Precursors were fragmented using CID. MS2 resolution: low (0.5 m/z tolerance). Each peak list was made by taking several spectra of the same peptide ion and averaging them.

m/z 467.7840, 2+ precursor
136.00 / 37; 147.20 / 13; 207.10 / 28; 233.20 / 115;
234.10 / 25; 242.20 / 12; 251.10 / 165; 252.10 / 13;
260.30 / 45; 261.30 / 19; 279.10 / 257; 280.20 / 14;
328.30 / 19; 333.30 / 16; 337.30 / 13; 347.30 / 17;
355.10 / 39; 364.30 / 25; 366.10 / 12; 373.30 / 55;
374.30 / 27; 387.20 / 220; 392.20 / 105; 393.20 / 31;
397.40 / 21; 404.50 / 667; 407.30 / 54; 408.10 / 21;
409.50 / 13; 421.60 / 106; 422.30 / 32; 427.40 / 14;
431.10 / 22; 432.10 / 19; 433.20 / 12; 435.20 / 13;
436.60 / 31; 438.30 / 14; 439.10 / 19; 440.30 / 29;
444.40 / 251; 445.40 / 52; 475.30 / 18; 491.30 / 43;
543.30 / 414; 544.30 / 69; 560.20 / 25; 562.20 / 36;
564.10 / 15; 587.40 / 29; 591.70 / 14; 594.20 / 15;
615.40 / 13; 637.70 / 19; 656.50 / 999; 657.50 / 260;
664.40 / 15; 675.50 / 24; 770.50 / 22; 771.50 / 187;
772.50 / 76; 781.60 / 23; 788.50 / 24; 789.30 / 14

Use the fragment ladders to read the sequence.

Neutral precursor mass: 933.553 Da, from m/z 467.7840 at charge 2+.

Reading the y ions from the C-terminus, with water plus a proton (19.018) as the start:
y2 260.30: +241.28 = possibly K/Q + L/I (order not shown)
y3 373.30: +113.00 = L/I
y4 444.40: +71.10 = A
y5 543.30: +98.90 = V
y6 656.50: +113.20 = L/I
y7 771.50: +115.00 = D
End of the y ladder to MH+: 163.06 = Y

b ladder from the N-terminus, baseline proton = 1.007:
b2 279.10: +278.09 = possibly D + Y, or F + M, or M + M(+15.99) (order not shown)
b3 392.20: +113.10 = L/I
b4 491.30: +99.10 = V
b5 562.20: +70.90 = A
b6 675.50: +113.30 = L/I
b7 788.50: +113.00 = L/I
From: last b ion; to: whole peptide (MH+ - H2O); difference: 128.05 = K/Q

The peptide matched here is YDLVAILK; its mass is calculated as 933.554 Da. Caveat: nothing in these steps tells L from I or K from Q.

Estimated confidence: almost certain, 99%
Annotation:
| m/z | ion |
|---|---|
| 251.10 | a2 |
| 260.30 | y2 |
| 279.10 | b2 |
| 364.30 | a3 |
| 373.30 | y3 |
| 392.20 | b3 |
| 393.20 | b3+i |
| 444.40 | y4 |
| 445.40 | y4+i |
| 491.30 | b4 |
| 543.30 | y5 |
| 562.20 | b5 |
| 656.50 | y6 |
| 657.50 | y6+i |
| 675.50 | b6 |
| 770.50 | b7-H2O |
| 771.50 | y7 |
| 772.50 | y7+i |
| 788.50 | b7 |